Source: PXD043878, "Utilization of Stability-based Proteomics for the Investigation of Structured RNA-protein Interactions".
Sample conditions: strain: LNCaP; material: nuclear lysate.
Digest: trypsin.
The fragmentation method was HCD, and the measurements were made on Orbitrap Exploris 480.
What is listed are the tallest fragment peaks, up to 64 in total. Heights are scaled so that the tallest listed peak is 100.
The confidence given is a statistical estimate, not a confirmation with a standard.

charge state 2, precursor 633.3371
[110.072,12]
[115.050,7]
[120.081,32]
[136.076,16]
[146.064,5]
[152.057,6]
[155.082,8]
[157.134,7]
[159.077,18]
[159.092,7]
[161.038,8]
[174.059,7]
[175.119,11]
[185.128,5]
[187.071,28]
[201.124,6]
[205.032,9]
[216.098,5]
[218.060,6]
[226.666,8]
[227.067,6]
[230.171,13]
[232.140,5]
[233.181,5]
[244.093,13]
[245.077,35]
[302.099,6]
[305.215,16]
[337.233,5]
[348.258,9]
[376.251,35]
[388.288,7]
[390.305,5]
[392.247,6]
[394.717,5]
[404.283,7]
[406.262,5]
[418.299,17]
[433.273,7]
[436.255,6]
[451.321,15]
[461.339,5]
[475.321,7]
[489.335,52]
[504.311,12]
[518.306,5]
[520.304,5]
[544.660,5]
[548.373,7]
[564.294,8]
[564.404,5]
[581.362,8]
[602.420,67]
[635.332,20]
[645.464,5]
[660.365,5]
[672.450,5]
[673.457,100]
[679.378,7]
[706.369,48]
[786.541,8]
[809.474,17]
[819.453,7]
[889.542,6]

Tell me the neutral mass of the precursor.
1264.660 Da = 2 × (m/z − 1.00728).

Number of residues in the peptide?
10 residues in total.

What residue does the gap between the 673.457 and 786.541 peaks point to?
With a residue mass of 113.084, leucine or isoleucine (L/I) matches the gap of 113.084.

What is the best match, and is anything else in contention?
1) [+304.2071]-ALLALCGGED (high)

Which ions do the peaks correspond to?
673.457 = b(4) | 602.420 = b(3) | 489.335 = b(2) | 376.251 = b(1) | 245.077 = y(2)-H2O | 305.215 = whole tag | 244.093 = int. GGE | 348.258 = a(1) | 786.541 = b(5) | 218.060 = int. CGG | 302.099 = y(3)-H2O | 889.542 = b(6) | 645.464 = a(4) | 461.339 = a(2)